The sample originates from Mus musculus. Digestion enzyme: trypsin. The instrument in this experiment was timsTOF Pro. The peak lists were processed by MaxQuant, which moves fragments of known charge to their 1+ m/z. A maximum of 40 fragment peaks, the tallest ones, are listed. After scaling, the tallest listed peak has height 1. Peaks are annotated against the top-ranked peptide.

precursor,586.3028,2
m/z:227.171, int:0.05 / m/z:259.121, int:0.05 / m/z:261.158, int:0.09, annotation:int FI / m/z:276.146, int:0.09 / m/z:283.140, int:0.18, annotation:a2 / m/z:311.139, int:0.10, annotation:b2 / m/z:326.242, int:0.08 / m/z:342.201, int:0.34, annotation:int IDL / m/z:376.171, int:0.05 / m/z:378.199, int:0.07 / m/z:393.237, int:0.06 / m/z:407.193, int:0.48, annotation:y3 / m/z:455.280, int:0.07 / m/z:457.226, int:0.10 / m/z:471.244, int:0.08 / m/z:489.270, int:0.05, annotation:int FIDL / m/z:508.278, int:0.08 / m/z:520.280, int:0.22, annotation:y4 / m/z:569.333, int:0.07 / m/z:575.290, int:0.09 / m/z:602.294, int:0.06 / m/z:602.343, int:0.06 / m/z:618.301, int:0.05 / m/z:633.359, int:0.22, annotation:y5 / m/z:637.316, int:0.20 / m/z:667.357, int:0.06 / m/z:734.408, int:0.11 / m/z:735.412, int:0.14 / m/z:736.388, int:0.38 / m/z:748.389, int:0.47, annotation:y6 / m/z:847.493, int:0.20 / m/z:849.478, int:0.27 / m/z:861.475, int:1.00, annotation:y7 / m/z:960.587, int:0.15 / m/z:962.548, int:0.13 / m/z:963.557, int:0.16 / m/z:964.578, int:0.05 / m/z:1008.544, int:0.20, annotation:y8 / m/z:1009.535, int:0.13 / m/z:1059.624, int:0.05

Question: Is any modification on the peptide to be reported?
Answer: Nope.

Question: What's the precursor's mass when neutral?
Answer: In daltons, 1170.591, from (m/z − 1.00728) × 2.

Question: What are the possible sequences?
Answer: YFIDLLMEK (99%)

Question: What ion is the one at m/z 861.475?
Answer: The peak at m/z 861.475 is the ion y7, which here means the last 7 residues (IDLLMEK), charge 1+.

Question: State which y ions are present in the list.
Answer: y3, y4, y5, y6, y7 and y8.

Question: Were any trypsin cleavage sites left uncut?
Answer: The peptide contains none.

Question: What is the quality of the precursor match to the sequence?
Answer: The m/z calculates to 586.3070, so the error is -7.2 ppm.